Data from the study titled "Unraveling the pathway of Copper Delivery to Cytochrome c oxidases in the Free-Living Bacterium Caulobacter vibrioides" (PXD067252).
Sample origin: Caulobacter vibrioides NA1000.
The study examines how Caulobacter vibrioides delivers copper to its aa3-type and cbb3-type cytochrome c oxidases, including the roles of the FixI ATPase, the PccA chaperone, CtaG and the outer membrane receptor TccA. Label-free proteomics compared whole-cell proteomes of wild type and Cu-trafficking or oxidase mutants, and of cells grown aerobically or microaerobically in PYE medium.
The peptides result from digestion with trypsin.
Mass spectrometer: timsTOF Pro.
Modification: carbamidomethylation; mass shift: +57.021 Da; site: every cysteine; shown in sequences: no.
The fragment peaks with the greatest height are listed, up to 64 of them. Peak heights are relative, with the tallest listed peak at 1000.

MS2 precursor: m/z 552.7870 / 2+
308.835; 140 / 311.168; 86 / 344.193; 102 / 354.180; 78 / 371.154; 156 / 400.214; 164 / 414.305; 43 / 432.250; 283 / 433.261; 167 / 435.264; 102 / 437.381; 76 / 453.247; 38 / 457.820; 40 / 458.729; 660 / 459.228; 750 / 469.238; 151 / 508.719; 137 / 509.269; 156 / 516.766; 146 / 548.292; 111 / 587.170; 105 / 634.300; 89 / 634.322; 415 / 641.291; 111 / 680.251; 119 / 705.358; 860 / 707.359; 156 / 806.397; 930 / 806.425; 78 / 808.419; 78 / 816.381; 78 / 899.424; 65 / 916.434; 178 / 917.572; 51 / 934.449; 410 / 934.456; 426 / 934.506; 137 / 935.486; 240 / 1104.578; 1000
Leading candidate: AVQTASDEKR (secure, 99%)
PTMs: none
Molecular formula: C44H77N15O18
Theoretical neutral mass: 1103.5571 Da
Share of listed intensity explained: 52%
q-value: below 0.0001
Protein: Periplasmic multidrug efflux lipoprotein (CCNA_01865, A0A0H3C8Z7)
Location: 115-124
Taxon: Caulobacter vibrioides
Precursor neutral mass: 1103.559 Da
Stretches of unproven order: A1-V2, S6-D7, E8-R10
Annotated peaks: y7 = 806.397 | y6 = 705.358 | y8-NH3++ = 459.228 | y8-H2O++ = 458.729 | y8 = 934.456 | y5 = 634.322 | y3 = 432.250 | y8-H2O = 916.434 | b4 = 400.214 | b5-H2O = 453.247